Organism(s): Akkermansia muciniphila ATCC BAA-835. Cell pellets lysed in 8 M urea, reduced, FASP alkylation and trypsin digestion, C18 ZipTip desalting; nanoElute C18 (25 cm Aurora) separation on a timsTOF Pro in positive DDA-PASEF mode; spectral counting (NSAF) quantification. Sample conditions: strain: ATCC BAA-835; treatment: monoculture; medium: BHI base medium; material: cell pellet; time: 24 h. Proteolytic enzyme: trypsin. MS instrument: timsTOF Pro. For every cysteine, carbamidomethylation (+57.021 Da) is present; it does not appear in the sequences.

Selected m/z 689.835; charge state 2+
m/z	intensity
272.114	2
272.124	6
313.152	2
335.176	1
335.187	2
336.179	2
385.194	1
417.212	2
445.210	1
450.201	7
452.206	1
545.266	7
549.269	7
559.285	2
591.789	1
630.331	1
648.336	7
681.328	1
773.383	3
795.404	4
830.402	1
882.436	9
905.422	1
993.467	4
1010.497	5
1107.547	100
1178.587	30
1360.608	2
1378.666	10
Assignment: AEAPQSFVVDMGK (prob. 99%)
Modifications: none
Formula: C60H95N15O20S
Share of listed intensity explained: 93%
Backbone bonds with an ion: 9 of 12
Protein match: alpha-L-fucosidase (Amuc_0392, B2UNB9)
Protein's organism: Akkermansia muciniphila
Observed mass: 1377.655 Da
Order not fixed by the main ion series: A1-E2, M11-K13
Peaks accounted for: y10 at 1107.547; y11 at 1178.587; p at 1378.666; y8 at 882.436; y10-H2O^2 at 545.266; y6 at 648.336; y5 at 549.269; y4 at 450.201; b3 at 272.124; y9 at 1010.497; y7 at 795.404; y9-NH3 at 993.467; internal PQSFV at 559.285; internal PQS at 313.152; y6-H2O at 630.331; internal VVDM at 445.210; b8 at 830.402; y3 at 335.176; p-NH3^2 at 681.328